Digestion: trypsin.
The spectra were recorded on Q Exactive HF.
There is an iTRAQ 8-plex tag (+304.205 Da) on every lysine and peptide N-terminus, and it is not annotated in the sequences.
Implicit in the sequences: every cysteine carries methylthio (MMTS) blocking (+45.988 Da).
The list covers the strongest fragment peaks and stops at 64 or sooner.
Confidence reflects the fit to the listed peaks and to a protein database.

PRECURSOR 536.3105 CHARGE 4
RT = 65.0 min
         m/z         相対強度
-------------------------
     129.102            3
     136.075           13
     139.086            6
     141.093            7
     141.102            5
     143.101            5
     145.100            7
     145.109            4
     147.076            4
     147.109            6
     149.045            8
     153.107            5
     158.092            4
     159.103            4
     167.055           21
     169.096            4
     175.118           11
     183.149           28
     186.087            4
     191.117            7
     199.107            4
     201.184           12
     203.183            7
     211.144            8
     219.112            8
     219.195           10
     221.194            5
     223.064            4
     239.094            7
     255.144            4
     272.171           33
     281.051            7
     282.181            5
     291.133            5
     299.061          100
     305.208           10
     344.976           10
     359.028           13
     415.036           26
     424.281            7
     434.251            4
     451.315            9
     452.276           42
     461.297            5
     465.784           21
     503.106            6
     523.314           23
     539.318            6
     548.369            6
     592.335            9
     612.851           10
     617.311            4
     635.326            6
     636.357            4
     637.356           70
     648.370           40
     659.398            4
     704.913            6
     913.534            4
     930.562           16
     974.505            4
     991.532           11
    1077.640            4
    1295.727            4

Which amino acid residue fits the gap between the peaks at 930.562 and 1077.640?
Between the peaks lies a gap of 147.078, matching phenylalanine (F), for which the residue mass is 147.068.

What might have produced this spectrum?
FANPIAFFPKEPR, probability 0.99

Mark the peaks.
b3 637.356 | b1 452.276 | y8^2+ 648.370 | y2 272.171 | int. PI-CO 183.149 | b2 523.314 | y5^2+ 465.784 | y5 930.562 | y1 175.118 | y7^2+ 612.851 | int. AF 219.112 | int. PI 211.144 | a1 424.281 | int. AF-CO 191.117 | y6^2+ 539.318 | y9^2+ 704.913 | int. PIA 282.181 | y2-NH3 255.144 | y8 1295.727 | y6 1077.640 | int. PKE 659.398 | y5-NH3 913.534 | int. AN 186.087 | y1-NH3 158.092

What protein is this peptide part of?
Pollen allergen Phl p 11 (CFC21_009199, A0A9R1DHX8), residues 136 to 148 (not unique: other genes encoding it, 2).

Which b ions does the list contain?
b1, b2 and b3.